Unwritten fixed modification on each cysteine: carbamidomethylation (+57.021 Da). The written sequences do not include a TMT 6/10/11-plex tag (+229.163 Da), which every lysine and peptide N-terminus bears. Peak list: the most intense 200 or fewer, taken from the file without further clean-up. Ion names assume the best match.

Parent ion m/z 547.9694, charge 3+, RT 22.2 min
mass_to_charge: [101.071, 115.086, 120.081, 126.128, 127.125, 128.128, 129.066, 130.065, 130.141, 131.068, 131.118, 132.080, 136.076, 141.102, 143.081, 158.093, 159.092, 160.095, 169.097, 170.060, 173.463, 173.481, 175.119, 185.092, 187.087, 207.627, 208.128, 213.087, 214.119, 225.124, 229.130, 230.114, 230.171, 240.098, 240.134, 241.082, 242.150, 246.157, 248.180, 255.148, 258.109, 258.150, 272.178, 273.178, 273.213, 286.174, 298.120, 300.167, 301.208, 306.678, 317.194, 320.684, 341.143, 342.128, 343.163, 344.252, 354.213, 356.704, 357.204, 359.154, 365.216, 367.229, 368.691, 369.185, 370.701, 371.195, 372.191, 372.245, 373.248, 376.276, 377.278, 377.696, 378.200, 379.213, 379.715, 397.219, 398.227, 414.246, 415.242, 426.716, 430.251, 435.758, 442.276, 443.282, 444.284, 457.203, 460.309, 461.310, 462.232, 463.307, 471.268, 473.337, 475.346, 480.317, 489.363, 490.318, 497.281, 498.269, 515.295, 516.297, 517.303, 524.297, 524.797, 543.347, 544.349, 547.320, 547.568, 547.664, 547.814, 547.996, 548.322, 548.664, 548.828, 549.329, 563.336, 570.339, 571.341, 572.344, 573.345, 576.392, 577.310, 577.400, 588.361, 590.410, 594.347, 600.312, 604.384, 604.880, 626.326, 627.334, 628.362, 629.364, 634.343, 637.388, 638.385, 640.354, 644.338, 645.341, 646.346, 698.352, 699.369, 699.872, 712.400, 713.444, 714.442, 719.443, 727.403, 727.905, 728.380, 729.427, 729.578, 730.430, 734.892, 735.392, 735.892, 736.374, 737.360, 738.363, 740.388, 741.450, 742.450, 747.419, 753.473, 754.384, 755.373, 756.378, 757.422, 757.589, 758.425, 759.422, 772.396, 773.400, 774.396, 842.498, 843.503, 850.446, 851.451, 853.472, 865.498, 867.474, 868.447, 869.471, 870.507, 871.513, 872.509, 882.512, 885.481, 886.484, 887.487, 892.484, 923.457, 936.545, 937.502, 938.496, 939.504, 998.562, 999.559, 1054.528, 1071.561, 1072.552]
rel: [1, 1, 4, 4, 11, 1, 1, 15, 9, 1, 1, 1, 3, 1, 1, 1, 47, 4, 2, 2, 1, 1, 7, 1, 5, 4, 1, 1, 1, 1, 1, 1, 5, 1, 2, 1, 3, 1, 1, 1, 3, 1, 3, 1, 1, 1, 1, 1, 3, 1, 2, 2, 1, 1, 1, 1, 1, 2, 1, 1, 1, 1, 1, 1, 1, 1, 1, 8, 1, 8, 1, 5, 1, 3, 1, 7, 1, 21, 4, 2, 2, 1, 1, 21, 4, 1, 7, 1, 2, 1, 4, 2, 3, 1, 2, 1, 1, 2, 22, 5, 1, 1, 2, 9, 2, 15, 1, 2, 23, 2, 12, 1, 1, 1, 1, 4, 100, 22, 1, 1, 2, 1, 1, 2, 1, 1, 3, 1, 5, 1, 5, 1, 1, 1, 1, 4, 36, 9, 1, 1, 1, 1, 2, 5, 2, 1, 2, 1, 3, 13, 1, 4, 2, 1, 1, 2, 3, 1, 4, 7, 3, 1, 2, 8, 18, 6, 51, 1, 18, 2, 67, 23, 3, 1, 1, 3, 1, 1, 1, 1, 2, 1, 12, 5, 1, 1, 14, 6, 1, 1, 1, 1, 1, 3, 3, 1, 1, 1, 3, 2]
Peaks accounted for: 175.119 y1; 246.157 y2; 317.194 y3; 414.246 y4; 207.627 y4(2+); 515.295 y5; 258.150 y5(2+); 644.338 y6; 772.396 y7; 885.481 y8; 1071.561 y9; 600.312 y10(2+); 301.208 b1; 372.245 b2; 443.282 b3; 571.341 b4; 757.422 b5; 870.507 b6; 998.562 b7; 158.093 y1-NH3; 229.130 y2-NH3; 300.167 y3-NH3; 397.219 y4-NH3; 497.281 y5-H2O; 498.269 y5-NH3; 626.326 y6-H2O; 754.384 y7-H2O; 755.373 y7-NH3; 377.696 y7-H2O(2+); 867.474 y8-H2O; 868.447 y8-NH3; 1054.528 y9-NH3; 740.388 b5-NH3; 853.472 b6-NH3; 273.213 a1; 344.252 a2; 543.347 a4; 729.427 a5; 115.086 internal-AA-CO; 141.102 internal-PA-CO; 143.081 internal-AA; 169.097 internal-PA; 230.114 internal-QE-CO; 240.098 internal-QE-H2O; 240.134 internal-PAA; 242.150 internal-LQ; 258.109 internal-QE; 341.143 internal-QET-H2O; 359.154 internal-QET; 371.195 internal-LQE; 101.071 imm(Q); 159.092 imm(W); 230.171 cleaved tag; 126.128 reporter ion; 127.125 reporter ion; 128.128 reporter ion; 130.141 reporter ion; 160.095 imm(W) isotope; 208.128 y4(2+) isotope; 373.248 b2 isotope; 378.200 y7-H2O(2+) isotope; 444.284 b3 isotope; 516.297 y5 isotope; 517.303 y5 2nd isotope; 544.349 a4 isotope; 572.344 b4 isotope; 573.345 b4 2nd isotope; 627.334 y6-H2O isotope; 645.341 y6 isotope; 646.346 y6 2nd isotope; 730.430 a5 isotope; 756.378 y7-NH3 isotope; 758.425 b5 isotope; 759.422 b5 2nd isotope; 773.400 y7 isotope; 774.396 y7 2nd isotope; 871.513 b6 isotope; 872.509 b6 2nd isotope; 886.484 y8 isotope; 887.487 y8 2nd isotope; 999.559 b7 isotope
Top hit: AAAQWLQETPAAR
ID confidence: 0.99
Modified residues: only the fixed ones
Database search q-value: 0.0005
Protein: Uncharacterized protein (CHLRE_08g362550v5, A8J4D6)
Taxon: Chlamydomonas reinhardtii
Precursor neutral mass: 1640.886 Da

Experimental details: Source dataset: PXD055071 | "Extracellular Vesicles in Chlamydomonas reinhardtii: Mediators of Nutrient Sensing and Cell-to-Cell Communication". The analysed material came from Chlamydomonas reinhardtii. Sample details: material: extracellular vesicles from culture medium. Proteins were digested with trypsin. The mass spectrometer used was Orbitrap Fusion, with HCD as the fragmentation method.